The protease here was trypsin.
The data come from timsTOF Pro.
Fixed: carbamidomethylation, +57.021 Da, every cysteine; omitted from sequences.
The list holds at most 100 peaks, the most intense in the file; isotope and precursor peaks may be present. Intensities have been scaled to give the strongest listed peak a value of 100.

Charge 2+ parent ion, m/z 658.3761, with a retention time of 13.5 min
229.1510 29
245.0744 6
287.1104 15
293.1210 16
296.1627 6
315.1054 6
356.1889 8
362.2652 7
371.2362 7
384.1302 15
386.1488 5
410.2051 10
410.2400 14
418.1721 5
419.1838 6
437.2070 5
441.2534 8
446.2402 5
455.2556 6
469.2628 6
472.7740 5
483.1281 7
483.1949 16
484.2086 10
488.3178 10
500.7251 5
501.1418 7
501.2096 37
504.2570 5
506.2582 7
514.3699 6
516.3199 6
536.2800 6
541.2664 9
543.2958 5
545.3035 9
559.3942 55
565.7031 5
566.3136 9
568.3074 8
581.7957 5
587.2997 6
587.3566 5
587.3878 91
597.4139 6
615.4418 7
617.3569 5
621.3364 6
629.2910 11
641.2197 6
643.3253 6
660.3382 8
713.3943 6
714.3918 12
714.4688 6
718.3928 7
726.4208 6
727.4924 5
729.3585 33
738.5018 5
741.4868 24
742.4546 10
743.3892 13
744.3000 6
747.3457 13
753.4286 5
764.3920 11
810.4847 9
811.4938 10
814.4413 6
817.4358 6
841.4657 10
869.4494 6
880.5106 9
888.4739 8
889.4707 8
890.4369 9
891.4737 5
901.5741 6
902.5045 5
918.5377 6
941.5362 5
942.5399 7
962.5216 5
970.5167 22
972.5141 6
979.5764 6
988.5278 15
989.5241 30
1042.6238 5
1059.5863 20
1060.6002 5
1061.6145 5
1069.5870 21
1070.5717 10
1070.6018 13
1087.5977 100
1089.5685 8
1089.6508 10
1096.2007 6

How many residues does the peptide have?
Length: 12 residues.

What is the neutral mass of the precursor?
1314.738 Da; that is (m/z − 1.00728) times 2.

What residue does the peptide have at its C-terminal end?
Leucine or isoleucine, symbol L/I.

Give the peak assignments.
mz,ion
229.1510,y_2
371.2362,b_7 2+
488.3178,b_4
501.2096,int. PGCSV
559.3942,a_5
587.3878,b_5
729.3585,y_7
970.5167,b_9-H2O
988.5278,b_9
1069.5870,b_10-H2O
1070.5717,b_10-NH3
1087.5977,b_10

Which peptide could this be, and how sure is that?
KIVFVPGCSVPL
Conf.: 99%

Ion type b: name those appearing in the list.
b4, b5, b7, b9 and b10.

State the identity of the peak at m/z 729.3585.
That's y_7 at m/z 729.3585, in other words the last 7 residues (PGCSVPL), charge 1+.

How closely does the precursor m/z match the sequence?
From the calculated m/z, 658.3758, an error of +0.5 ppm follows.